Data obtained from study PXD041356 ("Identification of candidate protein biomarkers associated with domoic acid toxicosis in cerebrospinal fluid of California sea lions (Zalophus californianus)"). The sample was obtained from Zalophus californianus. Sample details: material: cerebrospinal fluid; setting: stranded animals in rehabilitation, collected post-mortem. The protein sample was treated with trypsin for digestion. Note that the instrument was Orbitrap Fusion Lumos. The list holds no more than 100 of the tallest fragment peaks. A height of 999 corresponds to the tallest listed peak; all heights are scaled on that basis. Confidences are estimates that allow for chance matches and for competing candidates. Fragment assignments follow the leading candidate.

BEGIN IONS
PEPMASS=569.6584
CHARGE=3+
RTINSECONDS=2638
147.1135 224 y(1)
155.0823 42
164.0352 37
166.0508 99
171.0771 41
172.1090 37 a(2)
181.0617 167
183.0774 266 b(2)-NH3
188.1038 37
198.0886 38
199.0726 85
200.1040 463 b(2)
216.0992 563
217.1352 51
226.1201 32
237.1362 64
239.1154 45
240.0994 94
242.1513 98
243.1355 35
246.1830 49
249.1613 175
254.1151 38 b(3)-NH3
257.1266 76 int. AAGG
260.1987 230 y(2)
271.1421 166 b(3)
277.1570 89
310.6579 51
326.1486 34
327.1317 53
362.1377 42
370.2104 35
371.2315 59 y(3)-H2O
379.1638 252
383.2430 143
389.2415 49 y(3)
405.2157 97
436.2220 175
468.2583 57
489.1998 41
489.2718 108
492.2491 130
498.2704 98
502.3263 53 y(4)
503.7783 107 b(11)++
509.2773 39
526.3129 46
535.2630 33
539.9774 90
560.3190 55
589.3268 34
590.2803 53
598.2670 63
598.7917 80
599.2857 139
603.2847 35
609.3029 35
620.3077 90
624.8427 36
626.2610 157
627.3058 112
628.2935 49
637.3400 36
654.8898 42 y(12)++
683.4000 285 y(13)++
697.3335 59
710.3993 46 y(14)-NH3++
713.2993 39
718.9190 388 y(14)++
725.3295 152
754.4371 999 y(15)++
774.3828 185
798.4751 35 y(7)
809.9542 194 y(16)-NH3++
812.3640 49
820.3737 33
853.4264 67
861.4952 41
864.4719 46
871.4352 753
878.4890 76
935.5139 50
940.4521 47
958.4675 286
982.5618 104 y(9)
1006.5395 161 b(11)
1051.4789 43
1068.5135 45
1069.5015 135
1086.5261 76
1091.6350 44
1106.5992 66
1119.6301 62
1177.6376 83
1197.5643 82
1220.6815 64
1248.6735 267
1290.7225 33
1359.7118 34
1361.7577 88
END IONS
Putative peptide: AQAAGGLRPSPAQLELK (firm, 99%)
Elemental formula: C74H127N23O23
Precursor error: +3.4 ppm
Precursor neutral mass: 1705.953 Da
Order not fixed by the main ion series: A1-Q2, G6-R8, P9-S10, A12-Q13